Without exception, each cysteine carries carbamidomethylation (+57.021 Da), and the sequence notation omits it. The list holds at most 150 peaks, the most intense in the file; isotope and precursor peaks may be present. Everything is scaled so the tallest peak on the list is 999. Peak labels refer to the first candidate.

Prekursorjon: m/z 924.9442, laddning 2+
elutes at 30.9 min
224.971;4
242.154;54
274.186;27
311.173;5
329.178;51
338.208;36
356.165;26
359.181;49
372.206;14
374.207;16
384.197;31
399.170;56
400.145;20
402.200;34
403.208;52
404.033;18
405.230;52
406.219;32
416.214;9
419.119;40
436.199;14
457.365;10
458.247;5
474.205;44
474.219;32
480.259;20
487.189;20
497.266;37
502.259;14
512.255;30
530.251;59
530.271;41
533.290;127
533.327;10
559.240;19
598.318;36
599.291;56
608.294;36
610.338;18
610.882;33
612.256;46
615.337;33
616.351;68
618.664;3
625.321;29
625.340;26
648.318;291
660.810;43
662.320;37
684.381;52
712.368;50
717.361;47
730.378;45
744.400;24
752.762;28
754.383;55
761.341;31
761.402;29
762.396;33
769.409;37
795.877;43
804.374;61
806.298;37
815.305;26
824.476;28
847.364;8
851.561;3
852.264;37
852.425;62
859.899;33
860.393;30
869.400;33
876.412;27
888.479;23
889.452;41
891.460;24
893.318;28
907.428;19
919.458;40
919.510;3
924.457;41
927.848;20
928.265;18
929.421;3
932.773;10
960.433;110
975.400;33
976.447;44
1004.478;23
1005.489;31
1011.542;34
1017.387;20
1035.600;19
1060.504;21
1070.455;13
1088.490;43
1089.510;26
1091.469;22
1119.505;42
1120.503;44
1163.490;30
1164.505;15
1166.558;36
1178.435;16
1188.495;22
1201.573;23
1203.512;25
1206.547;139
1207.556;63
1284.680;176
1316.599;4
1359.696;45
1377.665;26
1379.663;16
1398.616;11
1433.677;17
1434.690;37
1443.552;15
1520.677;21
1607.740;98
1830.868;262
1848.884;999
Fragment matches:
- parent, 1848.884
- y5, 648.318
- y10, 1206.547
- y4, 533.290
- b10, 960.433
- y15, 1607.740
- y10 M+1, 1207.556
- y15²⁺, 804.374
- b6, 530.251
- b2, 242.154
- y3, 405.230
- b3, 329.178
- b8-H2O, 712.368
- b8, 730.378
- y9 M+1, 1120.503
- int(N(+0.98)QMV), 474.205
- b11, 1088.490
- y9, 1119.505
- y7, 889.452
- y16-NH3²⁺, 859.899
- b6-H2O, 512.255
- y16-NH3²⁺ M+1, 860.393
- y6, 761.402
- y2, 274.186
- b7-H2O, 625.340
- y8, 1004.478
- b12, 1201.573
- y13, 1433.677
- b4, 416.214
- b3-H2O, 311.173
- b13, 1316.599
Possible sequences: {"IQSSGGLSDDQIN(+0.98)QMVR": "98%"}
Modifications: deamidation on N13 | Theoretical neutral mass: 1847.8683 Da | Protein match: Uncharacterized protein (CHLRE_09g393200v5, A0A2K3DDD4)

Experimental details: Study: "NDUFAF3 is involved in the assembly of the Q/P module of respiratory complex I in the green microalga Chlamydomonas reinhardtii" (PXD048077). Organism(s): Chlamydomonas reinhardtii. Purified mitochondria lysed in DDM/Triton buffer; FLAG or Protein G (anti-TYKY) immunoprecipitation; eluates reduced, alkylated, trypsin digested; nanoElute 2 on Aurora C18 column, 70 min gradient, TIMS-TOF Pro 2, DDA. Conditions of this sample: material: purified mitochondria; extract: immunoprecipitation eluate. The sample was digested using trypsin. Mass spectrometer: Q Exactive.